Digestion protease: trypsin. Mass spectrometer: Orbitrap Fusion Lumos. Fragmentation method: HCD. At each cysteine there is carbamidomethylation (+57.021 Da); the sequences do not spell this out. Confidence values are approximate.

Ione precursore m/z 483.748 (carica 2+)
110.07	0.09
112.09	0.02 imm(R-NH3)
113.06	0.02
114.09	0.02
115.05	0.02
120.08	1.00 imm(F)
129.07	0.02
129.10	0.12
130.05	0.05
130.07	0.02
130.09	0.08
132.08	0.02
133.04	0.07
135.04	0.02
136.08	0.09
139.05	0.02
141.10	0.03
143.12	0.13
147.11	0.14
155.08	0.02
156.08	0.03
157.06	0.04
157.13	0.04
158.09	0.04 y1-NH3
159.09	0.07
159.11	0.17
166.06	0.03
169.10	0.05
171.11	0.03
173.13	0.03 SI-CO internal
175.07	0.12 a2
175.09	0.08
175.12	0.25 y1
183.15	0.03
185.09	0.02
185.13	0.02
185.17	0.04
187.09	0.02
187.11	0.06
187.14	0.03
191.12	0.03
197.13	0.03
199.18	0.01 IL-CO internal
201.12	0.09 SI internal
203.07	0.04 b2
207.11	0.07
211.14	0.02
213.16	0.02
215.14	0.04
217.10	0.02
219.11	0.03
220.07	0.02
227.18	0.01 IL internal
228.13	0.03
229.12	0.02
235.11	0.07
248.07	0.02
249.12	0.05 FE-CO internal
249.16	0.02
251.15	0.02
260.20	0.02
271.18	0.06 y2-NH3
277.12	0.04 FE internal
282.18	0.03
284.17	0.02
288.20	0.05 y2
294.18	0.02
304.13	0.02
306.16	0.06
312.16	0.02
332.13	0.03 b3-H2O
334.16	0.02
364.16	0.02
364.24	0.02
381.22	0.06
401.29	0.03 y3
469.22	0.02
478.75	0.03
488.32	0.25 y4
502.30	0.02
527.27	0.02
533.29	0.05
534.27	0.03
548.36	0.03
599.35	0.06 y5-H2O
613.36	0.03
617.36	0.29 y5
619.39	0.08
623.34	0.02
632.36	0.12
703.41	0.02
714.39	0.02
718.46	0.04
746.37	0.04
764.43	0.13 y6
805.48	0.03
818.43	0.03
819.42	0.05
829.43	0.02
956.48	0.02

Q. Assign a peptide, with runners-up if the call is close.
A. DSFESILR
Assignment confidence: 0.99

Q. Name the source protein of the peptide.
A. Putative pre-mRNA-splicing factor ATP-dependent RNA helicase DHX32 (DHX32, Q7L7V1), residues 254 to 261.

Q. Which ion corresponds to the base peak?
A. The peak at m/z 120.08 is imm(F): the immonium ion of phenylalanine.

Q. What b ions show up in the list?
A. b2.